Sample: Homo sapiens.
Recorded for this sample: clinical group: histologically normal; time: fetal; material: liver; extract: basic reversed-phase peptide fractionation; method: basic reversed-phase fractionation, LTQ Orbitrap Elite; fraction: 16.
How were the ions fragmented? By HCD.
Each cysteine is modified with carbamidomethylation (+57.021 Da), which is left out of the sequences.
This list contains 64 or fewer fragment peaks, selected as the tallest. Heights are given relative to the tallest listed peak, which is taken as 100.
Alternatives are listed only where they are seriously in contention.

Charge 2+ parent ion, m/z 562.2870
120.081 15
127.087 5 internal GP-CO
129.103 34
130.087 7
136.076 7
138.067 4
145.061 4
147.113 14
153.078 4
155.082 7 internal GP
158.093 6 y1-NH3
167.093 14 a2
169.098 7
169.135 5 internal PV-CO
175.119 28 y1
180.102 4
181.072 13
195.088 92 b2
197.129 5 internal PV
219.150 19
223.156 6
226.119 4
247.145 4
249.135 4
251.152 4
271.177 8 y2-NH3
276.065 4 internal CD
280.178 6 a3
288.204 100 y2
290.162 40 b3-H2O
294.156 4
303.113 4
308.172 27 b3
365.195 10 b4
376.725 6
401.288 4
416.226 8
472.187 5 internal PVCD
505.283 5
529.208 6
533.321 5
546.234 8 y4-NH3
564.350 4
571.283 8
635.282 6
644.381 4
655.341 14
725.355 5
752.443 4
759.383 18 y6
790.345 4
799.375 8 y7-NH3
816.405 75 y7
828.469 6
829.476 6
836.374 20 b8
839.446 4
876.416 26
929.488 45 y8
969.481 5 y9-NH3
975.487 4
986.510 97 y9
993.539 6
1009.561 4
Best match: HGIGPVCDLR, probability 0.99
Chemical formula: C47H78N16O14S | Theoretical neutral mass: 1122.5604 Da | Mass error: -0.9 ppm | Explained intensity: 68% | Protein's organism: Homo sapiens | Neutral mass: 1122.559 Da | Stretches of unproven order: P5-D8